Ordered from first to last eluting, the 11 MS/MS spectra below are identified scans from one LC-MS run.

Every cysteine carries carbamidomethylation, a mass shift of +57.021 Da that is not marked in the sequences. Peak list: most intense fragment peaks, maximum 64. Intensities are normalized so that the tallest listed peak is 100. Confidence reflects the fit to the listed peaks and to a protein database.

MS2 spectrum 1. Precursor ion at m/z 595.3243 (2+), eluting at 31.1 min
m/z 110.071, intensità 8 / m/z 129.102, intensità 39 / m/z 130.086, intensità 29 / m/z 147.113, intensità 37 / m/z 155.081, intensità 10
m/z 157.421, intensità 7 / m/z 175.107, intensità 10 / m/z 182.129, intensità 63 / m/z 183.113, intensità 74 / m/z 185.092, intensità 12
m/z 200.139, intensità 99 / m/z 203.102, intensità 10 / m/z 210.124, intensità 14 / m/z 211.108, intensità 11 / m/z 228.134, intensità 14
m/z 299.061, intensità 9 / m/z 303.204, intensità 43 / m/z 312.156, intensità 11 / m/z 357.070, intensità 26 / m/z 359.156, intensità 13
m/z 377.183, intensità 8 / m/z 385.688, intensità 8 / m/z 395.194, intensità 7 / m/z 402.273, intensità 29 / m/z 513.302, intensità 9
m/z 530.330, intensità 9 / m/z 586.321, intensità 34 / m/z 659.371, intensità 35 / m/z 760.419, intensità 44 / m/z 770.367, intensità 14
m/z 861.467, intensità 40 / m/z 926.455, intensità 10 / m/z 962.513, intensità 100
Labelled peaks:
* 147.113 = y1 +K
* 303.204 = y3 +GV
* 402.273 = y4 +V
* 530.330 = y5 +Q
* 659.371 = y6 +E
* 760.419 = y7 +T
* 861.467 = y8 +T
* 962.513 = y9 +T
* 228.134 = b2 +QV
* 129.102 = y1-18
* 130.086 = y1-17
* 513.302 = y5-17
* 210.124 = b2-18
* 211.108 = b2-17
* 312.156 = b3-17
* 770.367 = b7-18
* 926.455 = b9-18
* 200.139 = a2
* 586.321 = p-18^2
* 175.107 = TT-28 internal
* 185.092 = TT-18 internal
* 203.102 = TT internal
* 359.156 = TEQ internal
Hits:
1. QVTTTEQVGVK (confidence 99%)
Modified residues: none
Explained intensity: 75%
Bonds covered: 8 of 10

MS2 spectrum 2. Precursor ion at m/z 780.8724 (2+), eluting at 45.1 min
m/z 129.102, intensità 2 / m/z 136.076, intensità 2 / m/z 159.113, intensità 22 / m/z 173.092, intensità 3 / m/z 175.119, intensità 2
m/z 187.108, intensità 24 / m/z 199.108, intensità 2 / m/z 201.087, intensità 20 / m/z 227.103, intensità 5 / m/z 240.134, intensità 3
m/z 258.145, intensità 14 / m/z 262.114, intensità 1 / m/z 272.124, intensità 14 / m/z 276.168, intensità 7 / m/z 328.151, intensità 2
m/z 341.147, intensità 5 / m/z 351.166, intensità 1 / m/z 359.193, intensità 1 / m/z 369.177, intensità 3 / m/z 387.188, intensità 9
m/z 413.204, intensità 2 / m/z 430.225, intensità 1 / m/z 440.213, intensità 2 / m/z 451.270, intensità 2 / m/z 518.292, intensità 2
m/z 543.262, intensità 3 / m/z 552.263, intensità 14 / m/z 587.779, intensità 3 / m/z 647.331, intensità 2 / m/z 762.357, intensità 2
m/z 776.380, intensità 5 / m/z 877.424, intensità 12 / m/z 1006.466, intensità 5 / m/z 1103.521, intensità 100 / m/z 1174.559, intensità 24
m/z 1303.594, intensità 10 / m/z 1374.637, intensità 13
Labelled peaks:
* 175.119 = y1 +R
* 276.168 = y2 +T
* 518.292 = y4 +LE
* 647.331 = y5 +E
* 776.380 = y6 +E
* 877.424 = y7 +T
* 1006.466 = y8 +E
* 1103.521 = y9 +P
* 552.263 = y9^2
* 1174.559 = y10 +A
* 587.779 = y10^2
* 1303.594 = y11 +E
* 1374.637 = y12 +A
* 187.108 = b2 +SV
* 258.145 = b3 +A
* 387.188 = b4 +E
* 543.262 = y9-18^2
* 240.134 = b3-18
* 369.177 = b4-18
* 440.213 = b5-18
* 159.113 = a2
* 359.193 = a4
* 173.092 = AE-28 internal
* 199.108 = PE-28 internal
* 201.087 = AE internal
* 227.103 = PE internal
* 272.124 = AEA internal
* 328.151 = PET internal
Hits:
1. SVAEAPETEELETR (confidence 99%)
Modified residues: none
Explained intensity: 95%
Bonds covered: 11 of 13

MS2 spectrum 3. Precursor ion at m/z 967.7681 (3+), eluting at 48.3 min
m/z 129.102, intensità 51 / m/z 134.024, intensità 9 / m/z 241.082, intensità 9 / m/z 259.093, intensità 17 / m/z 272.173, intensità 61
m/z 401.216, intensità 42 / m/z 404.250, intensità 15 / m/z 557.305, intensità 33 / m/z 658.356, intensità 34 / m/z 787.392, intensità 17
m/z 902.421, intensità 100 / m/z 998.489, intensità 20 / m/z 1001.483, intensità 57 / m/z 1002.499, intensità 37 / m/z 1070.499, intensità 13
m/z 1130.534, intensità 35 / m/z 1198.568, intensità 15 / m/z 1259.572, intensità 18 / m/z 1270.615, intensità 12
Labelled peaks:
* 272.173 = y2 +PR
* 401.216 = y3 +E
* 557.305 = y5 +GV
* 658.356 = y6 +T
* 787.392 = y7 +E
* 902.421 = y8 +D
* 1001.483 = y9 +V
* 1130.534 = y10 +E
* 1259.572 = y11 +E
* 998.489 = b11
* 1198.568 = b13 +AE
* 241.082 = EE-18 internal
* 259.093 = EE internal
Hits:
1. AKPDVSGSNAAAEADEEEEVDETGVEPR (confidence 90%)
Modified residues: none
Explained intensity: 77%
Bonds covered: 11 of 27

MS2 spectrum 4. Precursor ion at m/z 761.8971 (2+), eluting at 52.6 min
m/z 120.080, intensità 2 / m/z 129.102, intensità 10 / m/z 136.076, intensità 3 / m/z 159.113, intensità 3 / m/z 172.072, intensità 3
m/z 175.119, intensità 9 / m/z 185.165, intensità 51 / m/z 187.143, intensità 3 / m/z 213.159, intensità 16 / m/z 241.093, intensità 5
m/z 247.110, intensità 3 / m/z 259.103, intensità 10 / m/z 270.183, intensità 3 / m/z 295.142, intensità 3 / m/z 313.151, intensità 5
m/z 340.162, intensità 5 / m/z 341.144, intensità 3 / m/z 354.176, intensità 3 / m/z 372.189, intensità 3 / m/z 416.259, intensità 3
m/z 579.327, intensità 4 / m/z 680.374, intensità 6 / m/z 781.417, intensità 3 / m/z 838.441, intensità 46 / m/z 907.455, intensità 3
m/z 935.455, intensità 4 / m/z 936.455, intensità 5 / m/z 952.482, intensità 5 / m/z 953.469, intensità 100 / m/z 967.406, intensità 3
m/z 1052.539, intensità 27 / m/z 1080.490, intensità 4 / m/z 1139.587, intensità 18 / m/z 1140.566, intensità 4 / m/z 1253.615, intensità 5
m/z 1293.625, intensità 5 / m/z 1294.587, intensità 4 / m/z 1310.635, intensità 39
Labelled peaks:
* 175.119 = y1 +R
* 416.259 = y4 +AGL
* 579.327 = y5 +Y
* 680.374 = y6 +T
* 781.417 = y7 +T
* 838.441 = y8 +G
* 953.469 = y9 +N(deam)
* 1052.539 = y10 +V
* 1253.615 = y12 +NS
* 1310.635 = y13 +G
* 213.159 = b2 +VI
* 270.183 = b3 +G
* 935.455 = y9-18
* 936.455 = y9-17
* 1293.625 = y13-17
* 185.165 = a2
* 172.072 = GN internal
* 241.093 = GNS-18 internal
* 259.103 = GNS internal
* 372.189 = IGNS internal
* 136.076 = Y immonium
Hits:
1. VIGNSVN(deam)GTTYAGLR (confidence 99%)
Modified residues: deamidation on N7
Explained intensity: 81%
Bonds covered: 10 of 14

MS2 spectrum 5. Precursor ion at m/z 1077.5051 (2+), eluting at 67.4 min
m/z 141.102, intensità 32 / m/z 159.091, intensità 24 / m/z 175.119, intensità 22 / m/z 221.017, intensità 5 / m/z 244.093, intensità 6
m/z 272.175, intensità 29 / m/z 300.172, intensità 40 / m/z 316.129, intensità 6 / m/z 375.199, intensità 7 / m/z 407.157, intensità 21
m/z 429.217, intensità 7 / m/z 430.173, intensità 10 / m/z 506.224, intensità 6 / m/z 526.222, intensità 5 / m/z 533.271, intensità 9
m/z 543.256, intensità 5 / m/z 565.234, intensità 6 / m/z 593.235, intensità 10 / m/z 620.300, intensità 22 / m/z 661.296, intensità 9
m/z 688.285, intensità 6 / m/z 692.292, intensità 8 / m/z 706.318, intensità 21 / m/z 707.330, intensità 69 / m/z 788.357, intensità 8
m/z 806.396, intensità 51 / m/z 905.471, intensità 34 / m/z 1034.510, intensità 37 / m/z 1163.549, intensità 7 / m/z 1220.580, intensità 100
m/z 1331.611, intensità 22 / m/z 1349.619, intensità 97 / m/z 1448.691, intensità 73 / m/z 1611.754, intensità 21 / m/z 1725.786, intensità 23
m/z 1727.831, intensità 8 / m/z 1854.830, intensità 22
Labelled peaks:
* 175.119 = y1 +R
* 375.199 = y3 +AE
* 533.271 = y5 +GT
* 620.300 = y6 +S
* 707.330 = y7 +S
* 806.396 = y8 +V
* 905.471 = y9 +V
* 1034.510 = y10 +E
* 1163.549 = y11 +E
* 1220.580 = y12 +G
* 1349.619 = y13 +E
* 1448.691 = y14 +V
* 1611.754 = y15 +Y
* 1725.786 = y16 +N
* 1854.830 = y17 +E
* 300.172 = b2 +IW
* 429.217 = b3 +E
* 543.256 = b4 +N
* 706.318 = b5 +Y
* 1331.611 = y13-18
* 526.222 = b4-17
* 788.357 = b6-17
* 272.175 = a2
* 244.093 = EN internal
* 316.129 = WE internal
* 407.157 = ENY internal
* 430.173 = WEN internal
* 506.224 = ENYV internal
* 593.235 = WENY internal
* 159.091 = W immonium
Hits:
1. IWENYVEGEEVVSSGTAER (confidence 99%)
Modified residues: none
Explained intensity: 92%
Bonds covered: 15 of 18

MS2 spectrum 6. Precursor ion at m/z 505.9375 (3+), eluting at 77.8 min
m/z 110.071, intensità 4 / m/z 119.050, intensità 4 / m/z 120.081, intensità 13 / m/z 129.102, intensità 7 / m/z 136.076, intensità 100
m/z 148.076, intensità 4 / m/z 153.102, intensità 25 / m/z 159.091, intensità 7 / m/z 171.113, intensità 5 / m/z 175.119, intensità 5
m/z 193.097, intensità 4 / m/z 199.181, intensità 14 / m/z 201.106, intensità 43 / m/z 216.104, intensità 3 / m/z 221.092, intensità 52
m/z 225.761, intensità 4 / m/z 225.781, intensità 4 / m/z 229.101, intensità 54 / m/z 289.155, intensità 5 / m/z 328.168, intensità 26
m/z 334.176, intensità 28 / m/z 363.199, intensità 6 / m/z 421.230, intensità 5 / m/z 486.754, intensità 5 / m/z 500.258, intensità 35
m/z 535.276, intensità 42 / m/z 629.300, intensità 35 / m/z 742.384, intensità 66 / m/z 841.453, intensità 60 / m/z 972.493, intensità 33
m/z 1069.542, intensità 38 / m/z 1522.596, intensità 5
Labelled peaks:
* 175.119 = y1 +R
* 363.199 = y3 +TS
* 500.258 = y4 +H
* 629.300 = y5 +E
* 742.384 = y6 +I
* 841.453 = y7 +V
* 421.230 = y7^2
* 972.493 = y8 +M
* 486.754 = y8^2
* 1069.542 = y9 +P
* 535.276 = y9^2
* 221.092 = b2 +YG
* 334.176 = b3 +L
* 193.097 = a2
* 171.113 = GL internal
* 201.106 = PM-28 internal
* 229.101 = PM internal
* 328.168 = PMV internal
* 110.071 = H immonium
* 136.076 = Y immonium
Hits:
1. YGLIPMVIEHTSR (confidence 99%)
Modified residues: none
Explained intensity: 87%
Bonds covered: 10 of 12

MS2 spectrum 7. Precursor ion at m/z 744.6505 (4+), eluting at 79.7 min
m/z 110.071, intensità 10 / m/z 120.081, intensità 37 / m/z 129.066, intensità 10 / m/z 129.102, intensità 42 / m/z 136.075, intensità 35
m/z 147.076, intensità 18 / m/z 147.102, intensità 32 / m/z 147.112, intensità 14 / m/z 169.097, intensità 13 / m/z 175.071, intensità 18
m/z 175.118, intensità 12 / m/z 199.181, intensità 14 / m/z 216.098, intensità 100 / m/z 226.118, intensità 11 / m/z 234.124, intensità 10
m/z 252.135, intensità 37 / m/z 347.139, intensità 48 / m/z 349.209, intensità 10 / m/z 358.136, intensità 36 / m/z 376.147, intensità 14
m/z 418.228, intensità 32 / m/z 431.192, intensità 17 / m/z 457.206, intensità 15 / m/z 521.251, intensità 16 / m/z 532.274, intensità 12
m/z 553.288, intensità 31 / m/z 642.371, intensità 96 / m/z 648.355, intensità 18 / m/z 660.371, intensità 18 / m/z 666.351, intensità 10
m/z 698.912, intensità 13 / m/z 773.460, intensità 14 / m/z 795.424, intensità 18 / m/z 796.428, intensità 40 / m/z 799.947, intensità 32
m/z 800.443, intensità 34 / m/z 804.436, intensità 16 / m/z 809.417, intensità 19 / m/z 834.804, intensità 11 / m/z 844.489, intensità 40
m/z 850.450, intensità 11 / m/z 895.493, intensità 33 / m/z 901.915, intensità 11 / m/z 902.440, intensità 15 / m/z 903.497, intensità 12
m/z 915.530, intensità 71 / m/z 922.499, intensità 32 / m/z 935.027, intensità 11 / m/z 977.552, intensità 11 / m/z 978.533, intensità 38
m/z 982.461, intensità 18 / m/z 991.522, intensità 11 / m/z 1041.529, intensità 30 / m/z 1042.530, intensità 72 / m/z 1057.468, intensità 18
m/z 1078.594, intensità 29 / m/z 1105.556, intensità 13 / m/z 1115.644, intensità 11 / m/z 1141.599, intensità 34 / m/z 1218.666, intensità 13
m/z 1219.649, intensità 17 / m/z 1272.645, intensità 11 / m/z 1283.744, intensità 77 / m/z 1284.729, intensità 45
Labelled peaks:
* 147.112 = y1 +K
* 418.228 = y4 +PSS
* 532.274 = y5 +N
* 660.371 = y6 +K
* 773.460 = y7 +I
* 844.489 = y8 +A
* 915.530 = y9 +A
* 1115.644 = y11 +TV
* 1283.744 = y13 +PA
* 642.371 = y13^2
* 698.912 = y14^2 +L
* 799.947 = y16^2 +SD
* 175.071 = b2 +SS
* 376.147 = b4 +NS
* 129.102 = y1-18
* 358.136 = b4-18
* 457.206 = b5-18
* 147.076 = a2
* 110.071 = H immonium
* 800.443 = y16^2 isotope
Hits:
1. SSNSVSPAHQLGLVSDLPATVAAIKNPSSK (confidence 90%)
Modified residues: none
Explained intensity: 37%
Bonds covered: 13 of 29

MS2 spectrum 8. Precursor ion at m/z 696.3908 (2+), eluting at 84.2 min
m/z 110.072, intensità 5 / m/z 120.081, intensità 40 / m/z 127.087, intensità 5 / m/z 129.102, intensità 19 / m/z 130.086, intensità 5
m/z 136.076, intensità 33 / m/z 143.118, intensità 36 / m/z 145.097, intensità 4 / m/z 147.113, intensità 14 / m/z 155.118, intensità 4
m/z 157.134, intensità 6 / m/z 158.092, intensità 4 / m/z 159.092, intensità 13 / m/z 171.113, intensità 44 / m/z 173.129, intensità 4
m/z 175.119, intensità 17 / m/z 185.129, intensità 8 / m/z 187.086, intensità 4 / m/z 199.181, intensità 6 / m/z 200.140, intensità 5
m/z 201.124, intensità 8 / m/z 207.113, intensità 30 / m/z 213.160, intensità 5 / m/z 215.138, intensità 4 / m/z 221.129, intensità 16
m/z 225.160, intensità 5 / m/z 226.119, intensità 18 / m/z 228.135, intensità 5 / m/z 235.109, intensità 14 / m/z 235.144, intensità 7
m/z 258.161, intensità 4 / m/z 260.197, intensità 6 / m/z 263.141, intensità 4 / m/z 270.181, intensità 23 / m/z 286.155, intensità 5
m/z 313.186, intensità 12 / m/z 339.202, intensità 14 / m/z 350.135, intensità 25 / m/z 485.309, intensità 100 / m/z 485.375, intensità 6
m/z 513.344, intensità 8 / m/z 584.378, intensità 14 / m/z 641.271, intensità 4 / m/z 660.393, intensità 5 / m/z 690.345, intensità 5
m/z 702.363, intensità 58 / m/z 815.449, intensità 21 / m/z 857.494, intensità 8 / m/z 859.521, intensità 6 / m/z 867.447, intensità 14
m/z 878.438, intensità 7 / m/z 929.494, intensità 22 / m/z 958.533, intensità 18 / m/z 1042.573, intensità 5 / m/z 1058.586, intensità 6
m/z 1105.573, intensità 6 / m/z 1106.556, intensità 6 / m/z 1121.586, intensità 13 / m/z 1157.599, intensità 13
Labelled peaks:
* 147.113 = y1 +K
* 260.197 = y2 +L
* 485.309 = y4 +PQ
* 584.378 = y5 +V
* 857.494 = y7 +SW
* 958.533 = y8 +T
* 171.113 = b2 +GI
* 270.181 = b3 +V
* 129.102 = y1-18
* 130.086 = y1-17
* 143.118 = a2
* 339.202 = PQL internal
* 136.076 = Y immonium
* 159.092 = W immonium
Hits:
1. GIVYTSWVPQLK isolated at M+1 (confidence 99%)
Modified residues: none
Explained intensity: 42%
Bonds covered: 8 of 11

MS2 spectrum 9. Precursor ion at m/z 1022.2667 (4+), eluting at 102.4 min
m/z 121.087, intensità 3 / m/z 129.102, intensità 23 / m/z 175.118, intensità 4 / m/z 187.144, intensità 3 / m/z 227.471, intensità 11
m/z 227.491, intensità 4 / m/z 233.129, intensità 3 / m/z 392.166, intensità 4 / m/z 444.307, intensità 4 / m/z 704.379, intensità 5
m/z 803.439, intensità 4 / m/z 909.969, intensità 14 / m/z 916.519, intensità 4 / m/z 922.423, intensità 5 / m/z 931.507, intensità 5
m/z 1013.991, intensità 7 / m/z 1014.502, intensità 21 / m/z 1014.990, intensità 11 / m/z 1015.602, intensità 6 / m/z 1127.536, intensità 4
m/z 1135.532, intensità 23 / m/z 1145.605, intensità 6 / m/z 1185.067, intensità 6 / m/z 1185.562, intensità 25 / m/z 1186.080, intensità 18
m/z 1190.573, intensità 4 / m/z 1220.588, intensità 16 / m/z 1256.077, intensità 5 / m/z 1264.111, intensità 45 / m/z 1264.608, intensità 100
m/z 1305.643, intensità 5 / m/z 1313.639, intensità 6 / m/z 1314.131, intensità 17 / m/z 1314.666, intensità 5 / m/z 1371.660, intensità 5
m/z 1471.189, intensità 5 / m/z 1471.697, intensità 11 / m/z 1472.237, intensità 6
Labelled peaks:
* 175.118 = y1 +R
* 444.307 = y3 +RL
* 1013.991 = y16^2
* 1135.532 = y18^2 +NE
* 1185.067 = y19^2 +V
* 1220.588 = y20^2 +A
* 1264.111 = y21^2 +S
* 1313.639 = y22^2 +V
* 1471.189 = y25^2 +SNN
* 1015.602 = b9
* 704.379 = y5-18
* 392.166 = PYM internal
* 1014.502 = y16^2 isotope
* 1185.562 = y19^2 isotope
* 1264.608 = y21^2 isotope
* 1314.131 = y22^2 isotope
* 1471.697 = y25^2 isotope
Hits:
1. LVKPYMIAVQSNNVSAVNEALNEIYVEEEDYDRLR isolated at M+2 (confidence 85%)
Modified residues: none
Explained intensity: 67%
Bonds covered: 10 of 34

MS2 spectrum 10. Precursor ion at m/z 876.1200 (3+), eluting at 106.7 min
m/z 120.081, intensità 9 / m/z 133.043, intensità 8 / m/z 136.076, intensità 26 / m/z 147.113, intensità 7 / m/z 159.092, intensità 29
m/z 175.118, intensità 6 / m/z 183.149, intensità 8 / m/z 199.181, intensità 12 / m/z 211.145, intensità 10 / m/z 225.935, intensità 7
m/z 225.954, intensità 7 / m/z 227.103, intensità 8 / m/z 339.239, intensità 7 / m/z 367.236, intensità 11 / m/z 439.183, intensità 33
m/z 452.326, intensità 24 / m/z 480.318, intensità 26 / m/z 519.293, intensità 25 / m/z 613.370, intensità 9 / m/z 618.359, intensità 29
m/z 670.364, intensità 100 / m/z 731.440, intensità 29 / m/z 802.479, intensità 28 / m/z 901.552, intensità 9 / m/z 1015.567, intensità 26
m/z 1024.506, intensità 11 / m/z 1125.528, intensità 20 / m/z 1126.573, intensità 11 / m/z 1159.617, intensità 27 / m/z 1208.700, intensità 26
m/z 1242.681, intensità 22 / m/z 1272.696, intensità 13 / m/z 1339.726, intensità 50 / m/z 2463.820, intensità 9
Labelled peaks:
* 175.118 = y1 +R
* 519.293 = y5
* 618.359 = y6 +V
* 731.440 = y7 +L
* 802.479 = y8 +A
* 901.552 = y9 +V
* 1242.681 = y12 +PED
* 1339.726 = y13 +P
* 670.364 = y13^2
* 1126.573 = b9
* 227.103 = PE internal
* 439.183 = PPED internal
* 120.081 = F immonium
* 133.043 = C(cam) immonium
* 136.076 = Y immonium
Hits:
1. FLAYNLYQLCPPEDVALVSSLGR isolated at M+1 (confidence 90%)
Modified residues: only the fixed ones
Explained intensity: 58%
Bonds covered: 9 of 22

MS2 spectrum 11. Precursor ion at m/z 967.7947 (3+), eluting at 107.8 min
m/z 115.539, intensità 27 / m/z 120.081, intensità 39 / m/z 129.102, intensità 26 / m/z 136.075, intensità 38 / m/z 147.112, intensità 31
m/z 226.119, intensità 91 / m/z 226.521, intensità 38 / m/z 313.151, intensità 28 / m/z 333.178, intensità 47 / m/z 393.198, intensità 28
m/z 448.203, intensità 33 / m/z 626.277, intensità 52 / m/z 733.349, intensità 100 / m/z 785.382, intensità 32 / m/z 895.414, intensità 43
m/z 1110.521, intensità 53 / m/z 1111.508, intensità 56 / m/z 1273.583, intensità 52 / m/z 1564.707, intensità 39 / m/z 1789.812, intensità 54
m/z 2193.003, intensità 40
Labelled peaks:
* 147.112 = y1 +K
* 333.178 = y3 +GE
* 448.203 = y4 +D
* 733.349 = y6 +WV
* 1110.521 = y9 +YDV
* 1273.583 = y10 +Y
* 1564.707 = y13 +SGF
* 1789.812 = y15 +PQ
* 895.414 = y15^2
* 785.382 = b8
* 129.102 = y1-18
* 626.277 = b6-17
* 226.119 = PQ internal
* 313.151 = PQS internal
* 120.081 = F immonium
* 136.075 = Y immonium
Hits:
1. QTADNIAALLTPQSGFYYDVWVDGEK (confidence 90%)
Modified residues: none
Explained intensity: 80%
Bonds covered: 9 of 25

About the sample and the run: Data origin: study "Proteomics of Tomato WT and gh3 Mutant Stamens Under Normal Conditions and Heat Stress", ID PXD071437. Sample: Solanum lycopersicum. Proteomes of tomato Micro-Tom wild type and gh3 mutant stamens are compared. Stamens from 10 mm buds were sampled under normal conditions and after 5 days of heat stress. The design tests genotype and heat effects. Stamens ground, lysed in SDT buffer, FASP tryptic digestion, nano-UPLC coupled to Q Exactive Plus orbitrap mass spectrometer. Recorded for this sample: strain: Micro-Tom; material: stamens from 10 mm floral buds. Proteolytic enzyme: trypsin.